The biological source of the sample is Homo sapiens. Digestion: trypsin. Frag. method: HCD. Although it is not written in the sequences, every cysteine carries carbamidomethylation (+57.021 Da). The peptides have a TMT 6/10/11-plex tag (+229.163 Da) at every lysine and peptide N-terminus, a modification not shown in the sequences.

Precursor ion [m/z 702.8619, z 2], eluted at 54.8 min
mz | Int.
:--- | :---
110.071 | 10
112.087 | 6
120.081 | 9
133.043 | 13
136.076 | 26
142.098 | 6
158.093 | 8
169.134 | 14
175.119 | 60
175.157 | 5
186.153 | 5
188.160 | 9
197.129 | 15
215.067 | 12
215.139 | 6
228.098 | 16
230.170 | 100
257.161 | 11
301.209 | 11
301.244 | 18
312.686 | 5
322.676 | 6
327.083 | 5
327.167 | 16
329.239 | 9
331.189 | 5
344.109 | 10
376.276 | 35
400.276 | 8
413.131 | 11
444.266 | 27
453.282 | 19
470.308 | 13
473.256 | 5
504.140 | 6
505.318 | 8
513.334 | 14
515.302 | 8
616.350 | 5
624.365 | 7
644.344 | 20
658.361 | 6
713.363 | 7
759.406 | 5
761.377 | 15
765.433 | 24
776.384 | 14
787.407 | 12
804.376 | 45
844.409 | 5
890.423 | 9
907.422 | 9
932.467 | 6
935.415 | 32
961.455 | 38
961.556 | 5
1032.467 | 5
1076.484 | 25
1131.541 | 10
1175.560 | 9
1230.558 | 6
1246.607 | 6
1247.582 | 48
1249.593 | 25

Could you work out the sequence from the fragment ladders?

At charge 2+, a precursor m/z of 702.8619 gives a neutral mass of 1403.709 Da.

y ladder as read from the C-terminus, with water plus a proton (19.018) as the base:
y1 175.119: +156.101 = R
y(n) 761.377: +586.258 = a gap that this step does not resolve
y(n) 890.423: +129.046 = E
y(n) 961.455: +71.032 = A
y(n) 1076.484: +115.029 = D
From the last y ion up to MH+: 328.23 = V with the terminal +229.16

Beginning at a proton (1.007), read the b ions from the N-terminus:
b1 329.239: +328.232 = V with the terminal +229.16
b2 444.266: +115.027 = D
b3 515.302: +71.036 = A
b4 644.344: +129.042 = E
b5 804.376: +160.032 = C(+57.02)
b(n) 1131.541: +327.165 = a gap that this step does not resolve
From the final b ion to the full peptide (MH+, water subtracted): 255.16 = a gap that may be R + V (this step gives no order)

From b 1131.541, y 175.119 and the neutral mass: 99.06 = V

What the steps support is VDAEC(327.165 Da)VR; they leave the rest open.

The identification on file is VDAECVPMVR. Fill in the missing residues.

The gap of 327.165 is VPM, calculated 327.162.
Whole peptide: calculated 1403.710 Da, measured 1403.709.

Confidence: high, 99%
Interpreted peaks: 112.087 = immonium R-NH3, 133.043 = immonium C(cam), 158.093 = y1-NH3, 175.119 = y1, 230.170 = whole tag, 257.161 = y2-NH3, 301.244 = a1, 329.239 = b1, 444.266 = b2, 515.302 = b3, 616.350 = a4, 644.344 = b4, 761.377 = y6, 776.384 = a5, 804.376 = b5, 890.423 = y7, 961.455 = y8, 1076.484 = y9, 1131.541 = b8